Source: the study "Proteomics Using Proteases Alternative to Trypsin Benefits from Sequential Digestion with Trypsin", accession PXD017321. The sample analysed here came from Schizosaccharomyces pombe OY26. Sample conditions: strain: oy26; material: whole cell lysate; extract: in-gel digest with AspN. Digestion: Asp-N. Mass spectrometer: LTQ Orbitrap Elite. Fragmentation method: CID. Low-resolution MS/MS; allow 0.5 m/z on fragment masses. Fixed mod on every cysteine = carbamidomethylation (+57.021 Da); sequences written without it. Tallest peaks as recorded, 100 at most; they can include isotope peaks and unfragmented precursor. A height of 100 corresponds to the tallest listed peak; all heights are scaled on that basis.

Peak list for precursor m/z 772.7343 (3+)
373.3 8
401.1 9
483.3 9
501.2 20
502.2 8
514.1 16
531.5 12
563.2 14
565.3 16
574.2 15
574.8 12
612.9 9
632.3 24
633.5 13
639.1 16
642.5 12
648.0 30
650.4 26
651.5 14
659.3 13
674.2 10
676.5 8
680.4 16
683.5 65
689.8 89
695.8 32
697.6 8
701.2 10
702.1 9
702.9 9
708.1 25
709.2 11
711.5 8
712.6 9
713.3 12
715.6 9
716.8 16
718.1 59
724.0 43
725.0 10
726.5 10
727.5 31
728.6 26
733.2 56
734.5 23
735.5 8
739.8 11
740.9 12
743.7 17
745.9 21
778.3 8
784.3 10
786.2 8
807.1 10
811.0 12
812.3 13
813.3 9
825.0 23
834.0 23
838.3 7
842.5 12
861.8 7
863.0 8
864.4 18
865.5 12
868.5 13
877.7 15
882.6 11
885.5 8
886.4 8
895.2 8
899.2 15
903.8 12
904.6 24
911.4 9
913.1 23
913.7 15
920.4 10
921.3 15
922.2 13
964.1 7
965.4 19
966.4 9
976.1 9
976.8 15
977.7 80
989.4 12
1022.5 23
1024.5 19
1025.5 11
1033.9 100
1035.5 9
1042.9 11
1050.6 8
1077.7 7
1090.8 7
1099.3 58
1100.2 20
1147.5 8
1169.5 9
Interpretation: DERLKAEFSAFGTITSAKIMT (99%)
Mods: none; Elemental formula: C102H166N26O33S; Precursor mass error: -0.9 ppm; Explained intensity: 38%; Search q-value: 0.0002; Protein: Polyadenylate-binding protein, cytoplasmic and nuclear (pab1, P31209); Species: Schizosaccharomyces pombe; Neutral mass: 2315.181 Da; Order not fixed by the main ion series: D1-R3, S9-A10, I14-T15, K18-I19
Explained peaks: 373.3 is a3+; 401.1 is b3+; 514.1 is b4+; 563.2 is y5+; 648.0 is b11++; 650.4 is y6+; 651.5 is y6+ 13C; 676.5 is b12++; 689.8 is b19+++; 713.3 is b6+; 718.1 is b13-H2O++; 733.2 is b20+++; 834.0 is b15++; 838.3 is y16++; 842.5 is b7+; 864.4 is y8+; 865.5 is y8+ 13C; 877.7 is b16++; 913.1 is b17++; 965.4 is y9+; 966.4 is y9+ 13C; 989.4 is b8+; 1022.5 is y10+; 1033.9 is b19++; 1099.3 is b20++; 1147.5 is b10+; 1169.5 is y11+